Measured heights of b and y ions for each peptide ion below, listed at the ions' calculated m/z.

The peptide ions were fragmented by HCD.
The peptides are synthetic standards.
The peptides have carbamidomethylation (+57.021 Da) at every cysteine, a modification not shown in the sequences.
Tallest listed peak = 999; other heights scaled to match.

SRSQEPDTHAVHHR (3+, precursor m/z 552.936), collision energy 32
175.119 230 y1
310.175 102 y5^2
312.178 205 y2
378.704 384 y6^2
429.228 666 y7^2
449.237 333 y3
519.734 410 b9^2
535.268 307 y9^2
548.305 410 y4
555.252 307 b10^2
588.274 359 b5
619.342 794 y5
673.316 179 b12^2
741.845 102 b13^2
800.353 999 b7
901.401 435 b8

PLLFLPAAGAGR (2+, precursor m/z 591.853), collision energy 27
211.144 350 b2
300.167 20 y7^2
324.228 270 b3
356.709 10 y8^2
360.199 20 y4
431.236 20 y5
471.297 290 b4
502.273 20 y6
584.381 190 b5
599.326 999 y7
712.410 250 y8
859.478 390 y9
972.562 380 y10
1085.647 50 y11

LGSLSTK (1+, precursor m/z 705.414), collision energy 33
147.113 220 y1
171.113 110 b2
248.160 430 y2
258.145 579 b3
335.193 999 y3
371.229 90 b4
448.277 240 y4
458.261 110 b5
535.309 250 y5
559.309 60 b6
592.330 230 y6

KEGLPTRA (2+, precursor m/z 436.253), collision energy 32
222.632 30 y4^2
246.156 10 y2
258.145 70 b2
347.204 20 y3
444.257 579 y4
525.303 20 b5
557.341 60 y5
614.362 999 y6
743.405 979 y7

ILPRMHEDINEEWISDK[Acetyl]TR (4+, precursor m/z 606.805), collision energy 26
175.119 10 y1
227.175 30 b2
276.167 40 y2
324.669 90 y5^2
381.211 70 y6^2
446.272 100 y3
474.251 20 y7^2
496.753 10 b8^2
553.295 10 b9^2
555.268 10 b13^3
561.299 170 y4
610.316 110 b10^2
621.973 10 b15^3
648.331 949 y5
674.838 250 b11^2
739.359 999 b12^2
748.429 10 b6
761.415 200 y6
832.398 390 b13^2
877.471 10 b7
888.941 30 b14^2
947.495 50 y7
992.498 20 b8
1105.582 30 b9
1477.710 20 b12